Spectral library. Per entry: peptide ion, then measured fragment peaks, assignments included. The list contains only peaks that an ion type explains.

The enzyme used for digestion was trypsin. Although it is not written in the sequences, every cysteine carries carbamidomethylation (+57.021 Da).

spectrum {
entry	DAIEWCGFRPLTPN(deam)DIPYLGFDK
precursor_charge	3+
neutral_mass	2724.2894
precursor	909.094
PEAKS
86.097	35.0 L/I immonium
187.070	45.7 b2
272.163	27.5 a3
300.151	55.7 b3
409.211	23.2 y3
429.193	37.5 b4
441.193	15.0 int. PN(deam)DI
466.228	74.2 y4
579.312	40.0 y5
615.271	12.5 b5
742.365	12.6 y6
839.417	100.0 y7
873.946	17.5 y15(2+)
952.505	57.0 y8
975.996	38.8 y17(2+)
1056.023	35.1 y18(2+)
1067.550	12.5 y9
1135.499	12.5 b9
1182.560	41.4 y10
1279.628	52.5 y11
1345.612	59.1 b11
2297.129	60.6 y19
}
Certainty: high